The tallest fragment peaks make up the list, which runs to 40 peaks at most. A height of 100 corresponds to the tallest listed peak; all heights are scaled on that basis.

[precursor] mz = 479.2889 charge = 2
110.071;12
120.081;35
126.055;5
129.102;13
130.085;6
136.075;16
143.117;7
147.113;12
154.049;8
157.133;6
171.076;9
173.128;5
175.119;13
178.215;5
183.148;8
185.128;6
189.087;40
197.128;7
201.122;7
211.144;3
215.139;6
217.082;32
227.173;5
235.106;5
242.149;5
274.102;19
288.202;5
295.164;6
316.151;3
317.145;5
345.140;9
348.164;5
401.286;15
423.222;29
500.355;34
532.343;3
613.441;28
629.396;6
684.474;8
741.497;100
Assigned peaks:
  157.13 internal AL-CO
  175.12 y(1)
  185.13 internal AL
  189.09 a(2)
  217.08 b(2)
  227.17 internal LL
  242.15 internal GAL
  274.10 b(3)
  288.20 y(2)
  317.15 a(4)
  345.14 b(4)
  401.29 y(3)
  500.36 y(4)
  613.44 y(5)
  684.47 y(6)
  741.50 y(7)
Call: SEGALVLLR
Assignment confidence: near certain
Formula: C42H76N12O13 | Bonds covered: 7 of 8 | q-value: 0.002 | Termini: one end was not made by the enzyme | Stretches of unproven order: S1-E2

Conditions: Acquired on Orbitrap Fusion ETD with HCD. Material: synthetic peptides.